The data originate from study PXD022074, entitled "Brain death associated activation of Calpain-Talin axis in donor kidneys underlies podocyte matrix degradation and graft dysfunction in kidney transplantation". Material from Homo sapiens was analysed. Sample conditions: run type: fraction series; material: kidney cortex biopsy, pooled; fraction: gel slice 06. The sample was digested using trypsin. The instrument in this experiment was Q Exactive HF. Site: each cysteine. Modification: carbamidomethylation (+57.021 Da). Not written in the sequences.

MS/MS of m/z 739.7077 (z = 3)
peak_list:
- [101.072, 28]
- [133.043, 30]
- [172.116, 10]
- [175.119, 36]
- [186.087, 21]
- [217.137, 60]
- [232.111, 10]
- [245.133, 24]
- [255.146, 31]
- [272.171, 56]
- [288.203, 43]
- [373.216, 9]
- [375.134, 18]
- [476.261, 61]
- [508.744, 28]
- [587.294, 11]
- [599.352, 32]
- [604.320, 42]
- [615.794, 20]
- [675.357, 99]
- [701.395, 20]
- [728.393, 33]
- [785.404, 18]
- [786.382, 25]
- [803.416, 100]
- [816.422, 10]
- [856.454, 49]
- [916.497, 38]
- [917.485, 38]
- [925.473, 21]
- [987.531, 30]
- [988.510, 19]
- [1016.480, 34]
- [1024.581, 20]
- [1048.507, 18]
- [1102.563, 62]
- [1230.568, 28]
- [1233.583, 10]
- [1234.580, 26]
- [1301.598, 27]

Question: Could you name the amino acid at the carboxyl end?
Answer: The residue is arginine (R).

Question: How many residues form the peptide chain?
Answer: Peptide length = 19 residues.

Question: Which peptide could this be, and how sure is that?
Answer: LSRLEEQCVDALQAQGFPR (secure)

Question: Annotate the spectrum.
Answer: 101.072 [Imm-Q], 133.043 [Imm-C(cam)], 175.119 [y1], 186.087 [internal-QG], 255.146 [y2-NH3], 272.171 [y2], 375.134 [internal-CVD], 476.261 [y4], 508.744 [b8++], 587.294 [y5-NH3], 599.352 [b5], 604.320 [y5], 615.794 [b10++], 675.357 [y6], 728.393 [b6], 786.382 [y7-NH3], 803.416 [y7], 856.454 [b7], 916.497 [y8], 987.531 [y9], 1016.480 [b8], 1102.563 [y10], 1230.568 [b10]

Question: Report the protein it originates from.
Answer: 5-oxoprolinase (OPLAH, O14841), residues 551 to 569.

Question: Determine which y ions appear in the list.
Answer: y1, y2, y4, y5, y6, y7, y8, y9 and y10.

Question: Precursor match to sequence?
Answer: The m/z should be 739.7075 in theory, so the error is +0.2 ppm.

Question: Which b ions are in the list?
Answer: b5, b6, b7, b8 and b10.